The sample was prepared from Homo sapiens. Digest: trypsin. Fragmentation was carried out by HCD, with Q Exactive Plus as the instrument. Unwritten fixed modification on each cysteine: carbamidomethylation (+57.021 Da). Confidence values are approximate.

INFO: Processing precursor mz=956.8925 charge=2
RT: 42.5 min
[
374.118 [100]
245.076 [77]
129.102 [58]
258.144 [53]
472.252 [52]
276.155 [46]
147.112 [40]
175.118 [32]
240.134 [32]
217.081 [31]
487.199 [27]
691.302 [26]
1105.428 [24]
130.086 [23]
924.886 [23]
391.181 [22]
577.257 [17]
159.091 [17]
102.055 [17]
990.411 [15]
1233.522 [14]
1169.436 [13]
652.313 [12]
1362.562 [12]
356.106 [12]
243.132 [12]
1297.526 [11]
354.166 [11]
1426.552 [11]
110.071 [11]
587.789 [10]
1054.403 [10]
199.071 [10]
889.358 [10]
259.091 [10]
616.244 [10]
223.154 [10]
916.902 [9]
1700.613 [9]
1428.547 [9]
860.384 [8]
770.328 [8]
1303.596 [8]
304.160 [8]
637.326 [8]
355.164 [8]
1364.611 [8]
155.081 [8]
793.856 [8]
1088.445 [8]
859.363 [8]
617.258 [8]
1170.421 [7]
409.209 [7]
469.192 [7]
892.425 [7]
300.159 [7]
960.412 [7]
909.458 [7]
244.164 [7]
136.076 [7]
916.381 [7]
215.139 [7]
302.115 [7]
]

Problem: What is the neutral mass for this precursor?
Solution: 1911.770 Da, i.e. (m/z − 1.00728) × 2.

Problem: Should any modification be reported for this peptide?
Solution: Yes. Reportable: oxidation on M9.

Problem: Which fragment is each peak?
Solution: 147.112 y1 +K; 276.155 y2 +E; 391.181 y3 +D; 577.257 y4 +W; 691.302 y5 +N; 1054.403 y8 +TM[Oxidation]D; 1169.436 y9 +D; 1297.526 y10 +K; 770.328 y12++ +LE; 245.076 b2 +DE; 374.118 b3 +E; 487.199 b4 +L; 616.244 b5 +E; 859.363 b7 +KD; 960.412 b8 +T; 129.102 y1-H2O; 130.086 y1-NH3; 258.144 y2-H2O; 990.411 y8-CH4SO; 356.106 b3-H2O; 469.192 b4-H2O; 217.081 a2; 924.886 precursor-CH4SO++; 215.139 int(EL-CO); 243.132 int(EL); 259.091 int(EE); 102.055 imm. E; 159.091 imm. W

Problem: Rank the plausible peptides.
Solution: DEELEKDTM[Oxidation]DNWDEK (99%)

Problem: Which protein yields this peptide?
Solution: Zinc finger CCCH domain-containing protein 15 (ZC3H15, Q8WU90), residues 142 to 156.

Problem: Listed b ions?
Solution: b2, b3, b4, b5, b7 and b8.